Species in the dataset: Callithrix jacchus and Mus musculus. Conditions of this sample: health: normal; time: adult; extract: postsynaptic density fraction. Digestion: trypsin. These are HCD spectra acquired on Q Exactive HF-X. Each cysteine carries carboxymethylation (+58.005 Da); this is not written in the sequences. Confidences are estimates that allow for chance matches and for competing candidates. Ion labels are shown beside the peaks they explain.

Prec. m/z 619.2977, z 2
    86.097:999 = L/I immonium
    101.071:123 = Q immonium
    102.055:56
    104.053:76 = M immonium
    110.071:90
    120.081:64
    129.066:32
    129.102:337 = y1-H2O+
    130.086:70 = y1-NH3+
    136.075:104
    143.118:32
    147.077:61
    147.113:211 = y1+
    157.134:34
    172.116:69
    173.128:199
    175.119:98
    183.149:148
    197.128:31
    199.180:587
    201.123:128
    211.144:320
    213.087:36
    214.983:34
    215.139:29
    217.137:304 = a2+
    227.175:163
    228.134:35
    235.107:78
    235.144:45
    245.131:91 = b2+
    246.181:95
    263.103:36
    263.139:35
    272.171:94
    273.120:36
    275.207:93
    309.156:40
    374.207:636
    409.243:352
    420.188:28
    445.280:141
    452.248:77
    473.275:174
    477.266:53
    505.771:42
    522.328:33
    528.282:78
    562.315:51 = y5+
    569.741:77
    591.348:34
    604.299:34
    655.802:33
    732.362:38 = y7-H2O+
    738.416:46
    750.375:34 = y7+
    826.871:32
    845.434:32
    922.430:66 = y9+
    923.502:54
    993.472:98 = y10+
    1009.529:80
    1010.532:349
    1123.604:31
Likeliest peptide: MLAGDGMSQVTK (prob. 90%)
Modifications: none
Theoretical neutral mass: 1236.5842 Da
Mass error: -2.7 ppm
Bonds covered: 5 of 11
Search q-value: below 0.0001
Precursor neutral mass: 1236.581 Da